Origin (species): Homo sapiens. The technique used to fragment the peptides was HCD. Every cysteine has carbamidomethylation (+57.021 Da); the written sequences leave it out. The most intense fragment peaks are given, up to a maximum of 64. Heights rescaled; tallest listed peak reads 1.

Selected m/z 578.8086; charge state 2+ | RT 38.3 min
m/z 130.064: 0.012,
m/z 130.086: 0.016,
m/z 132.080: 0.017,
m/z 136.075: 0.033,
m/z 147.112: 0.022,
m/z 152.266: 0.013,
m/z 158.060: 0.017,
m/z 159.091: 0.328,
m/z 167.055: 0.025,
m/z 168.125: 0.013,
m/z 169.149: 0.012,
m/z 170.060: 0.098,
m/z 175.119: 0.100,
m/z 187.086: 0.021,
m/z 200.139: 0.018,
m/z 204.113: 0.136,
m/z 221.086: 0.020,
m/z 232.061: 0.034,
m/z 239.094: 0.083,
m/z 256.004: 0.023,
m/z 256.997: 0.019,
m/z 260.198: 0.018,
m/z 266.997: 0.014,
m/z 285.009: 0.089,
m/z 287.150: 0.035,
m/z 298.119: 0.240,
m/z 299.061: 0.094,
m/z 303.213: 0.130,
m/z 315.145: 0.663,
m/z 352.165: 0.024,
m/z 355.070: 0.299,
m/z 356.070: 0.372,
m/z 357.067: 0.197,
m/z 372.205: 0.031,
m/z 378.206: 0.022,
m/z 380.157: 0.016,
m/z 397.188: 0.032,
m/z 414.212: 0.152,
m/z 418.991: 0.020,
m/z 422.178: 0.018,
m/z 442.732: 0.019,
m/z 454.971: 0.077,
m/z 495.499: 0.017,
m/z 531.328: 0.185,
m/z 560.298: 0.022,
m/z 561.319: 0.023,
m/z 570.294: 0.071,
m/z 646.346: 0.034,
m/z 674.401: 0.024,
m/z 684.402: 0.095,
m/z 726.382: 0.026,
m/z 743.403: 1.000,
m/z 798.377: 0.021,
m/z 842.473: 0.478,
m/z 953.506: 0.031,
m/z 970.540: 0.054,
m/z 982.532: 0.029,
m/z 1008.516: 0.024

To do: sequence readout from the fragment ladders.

The precursor sits at m/z 578.8086 with charge 2+, so the neutral mass is 1155.603 Da.

We read the y series from the C-terminus, starting from water plus a proton (19.018):
y1 175.119: +156.101 = R
y2 303.213: +128.094 = K
y4 531.328: +228.115 = a gap, perhaps D + L/I, or E + V
y5 646.346: +115.018 = D
y6 743.403: +97.057 = P
y7 842.473: +99.070 = V
y8 970.540: +128.067 = Q
Intact peptide (MH+) less the final y ion: 186.07 = W

For the b series, read from the N-terminus and start from a proton (1.007):
b2 315.145: +314.138 = a gap, perhaps Q + W
b3 414.212: +99.067 = V

Result: WQVPD[gap 228.115]KR, incomplete where a mass is shown.

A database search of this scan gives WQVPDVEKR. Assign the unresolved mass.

VE weighs 228.111, for the gap of 228.115.
Peptide mass: 1155.604 Da (calculated).

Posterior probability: 0.99
Peaks accounted for: 743.403 (y6), 315.145 (b2), 842.473 (y7), 159.091 (immonium W), 298.119 (b2-NH3), 531.328 (y4), 414.212 (b3), 303.213 (y2), 175.119 (y1), 570.294 (prec-NH3++), 970.540 (y8), 287.150 (a2), 646.346 (y5), 397.188 (b3-NH3), 372.205 (y6++), 953.506 (y8-NH3), 726.382 (y6-NH3)